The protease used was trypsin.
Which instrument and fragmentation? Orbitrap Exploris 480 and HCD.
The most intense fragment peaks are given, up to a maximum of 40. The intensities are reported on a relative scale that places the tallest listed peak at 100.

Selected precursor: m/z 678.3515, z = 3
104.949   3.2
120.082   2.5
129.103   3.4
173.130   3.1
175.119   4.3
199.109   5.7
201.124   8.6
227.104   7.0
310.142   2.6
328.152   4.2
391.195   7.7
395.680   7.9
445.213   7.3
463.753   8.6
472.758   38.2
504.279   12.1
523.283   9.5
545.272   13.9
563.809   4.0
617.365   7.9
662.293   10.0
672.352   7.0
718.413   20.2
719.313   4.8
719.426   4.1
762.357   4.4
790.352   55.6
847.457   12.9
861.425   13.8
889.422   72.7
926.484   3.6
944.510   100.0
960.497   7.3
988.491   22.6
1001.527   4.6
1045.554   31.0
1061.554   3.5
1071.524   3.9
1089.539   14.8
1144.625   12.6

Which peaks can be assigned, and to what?
944.510 = y8; 889.422 = b8; 790.352 = b7; 472.758 = y8²⁺; 1045.554 = y9; 988.491 = b9; 718.413 = y6; 1089.539 = b10; 545.272 = b10²⁺; 861.425 = a8; 847.457 = y7; 1144.625 = y10; 504.279 = y4; 662.293 = b5; 523.283 = y9²⁺; 463.753 = y8-H2O²⁺; 201.124 = internal VT; 395.680 = b7²⁺; 617.365 = y5; 391.195 = y3; 960.497 = a9; 445.213 = b8²⁺; 672.352 = p-H2O³⁺; 227.104 = internal PE; 199.109 = internal TP; 719.313 = b6; 762.357 = a7; 175.119 = y1; 328.152 = internal TPE; 563.809 = y10-H2O²⁺; 1071.524 = b10-H2O; 173.130 = internal VT-CO; 310.142 = internal TPE-H2O; 120.082 = immonium F

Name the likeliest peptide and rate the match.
{"NRFEDGAVVTPETLLSER": "almost certain"}

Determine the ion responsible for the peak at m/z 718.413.
m/z 718.413 is identified as y6, representing the last 6 residues (TLLSER), charge 1+.

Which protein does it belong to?
Large ribosomal subunit protein uL15 (rplO, A0A1M6G9G5, Desulfofundulus thermosubterraneus), residues 85 to 102.

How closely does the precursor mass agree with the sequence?
Compared with the calculated m/z (678.3481), the error amounts to +5.0 ppm.

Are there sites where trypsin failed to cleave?
1, located after R2.